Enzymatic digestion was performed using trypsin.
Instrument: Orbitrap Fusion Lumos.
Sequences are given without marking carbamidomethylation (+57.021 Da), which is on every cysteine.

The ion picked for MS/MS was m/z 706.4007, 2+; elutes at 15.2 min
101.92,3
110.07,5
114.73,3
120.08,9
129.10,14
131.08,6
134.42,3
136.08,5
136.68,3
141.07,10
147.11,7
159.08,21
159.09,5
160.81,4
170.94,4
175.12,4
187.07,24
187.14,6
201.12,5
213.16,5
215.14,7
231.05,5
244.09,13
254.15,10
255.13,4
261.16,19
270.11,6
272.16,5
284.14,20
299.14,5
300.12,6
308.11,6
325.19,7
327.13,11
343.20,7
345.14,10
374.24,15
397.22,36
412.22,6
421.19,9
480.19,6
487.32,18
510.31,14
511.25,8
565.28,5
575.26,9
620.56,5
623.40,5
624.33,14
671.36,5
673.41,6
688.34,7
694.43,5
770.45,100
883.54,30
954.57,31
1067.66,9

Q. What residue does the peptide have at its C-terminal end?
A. Lysine (K).

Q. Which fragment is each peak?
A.
y1: 147.11
y2: 261.16
y3: 374.24
y4: 487.32
y5: 673.41
y6: 770.45
y7: 883.54
y8: 954.57
y9: 1067.66
b2: 187.07
b3: 244.09
b4: 345.14
y1-H2O: 129.10
b4-H2O: 327.13
b6-H2O: 511.25
b7-H2O: 624.33
a2: 159.08
internal-TL-CO: 187.14
internal-TL: 215.14
internal-GTL-H2O: 254.15
internal-GTL: 272.16
internal-PW: 284.14
internal-GTLA: 343.20
internal-LPW: 397.22
internal-LPWL: 510.31
W immonium: 159.09

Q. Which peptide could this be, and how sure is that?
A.
1) GEGTLALPWLLNK, confident

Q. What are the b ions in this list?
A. b2, b3 and b4.

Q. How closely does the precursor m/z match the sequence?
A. The calculated value is m/z 706.4008, and the resulting error is -0.2 ppm.